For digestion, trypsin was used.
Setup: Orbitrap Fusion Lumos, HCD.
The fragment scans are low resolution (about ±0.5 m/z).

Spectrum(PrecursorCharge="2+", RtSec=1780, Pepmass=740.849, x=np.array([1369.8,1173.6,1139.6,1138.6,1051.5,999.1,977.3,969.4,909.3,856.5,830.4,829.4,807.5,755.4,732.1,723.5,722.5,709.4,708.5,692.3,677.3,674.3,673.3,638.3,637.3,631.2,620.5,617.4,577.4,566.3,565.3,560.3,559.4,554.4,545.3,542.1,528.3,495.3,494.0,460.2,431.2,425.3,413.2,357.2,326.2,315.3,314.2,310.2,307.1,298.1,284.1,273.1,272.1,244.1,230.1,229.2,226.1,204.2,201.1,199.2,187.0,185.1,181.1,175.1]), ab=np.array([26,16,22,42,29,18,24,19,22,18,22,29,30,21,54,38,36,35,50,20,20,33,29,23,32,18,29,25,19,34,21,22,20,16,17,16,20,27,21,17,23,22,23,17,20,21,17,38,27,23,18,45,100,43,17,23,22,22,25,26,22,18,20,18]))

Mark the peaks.
204.2 y_2 | 495.3 y_4 | 566.3 y_5 | 637.3 y_6 | 708.5 y_7 | 807.5 y_8 | 1051.5 y_10 | 1138.6 y_11 | 244.1 b_2 | 545.3 b_5 | 674.3 b_6 | 314.2 y_3-H2O | 226.1 b_2-H2O | 326.2 b_3-NH3 | 413.2 b_4-NH3 | 528.3 b_5-NH3 | 755.4 b_7-H2O | 969.4 b_10-NH3 | 315.3 a_3 or y_3-NH3 | 732.1 parent-H2O++ | 1139.6 y_11 iso1

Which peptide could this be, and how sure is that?
QDVSDEVAAAYQGK
Estimated probability: 99%

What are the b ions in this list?
b2, b5 and b6.

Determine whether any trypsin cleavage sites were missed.
None.

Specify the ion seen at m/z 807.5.
mz=807.5; ion=y_8; description=the last 8 residues (VAAAYQGK), charge 1+

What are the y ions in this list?
y2, y4, y5, y6, y7, y8, y10 and y11.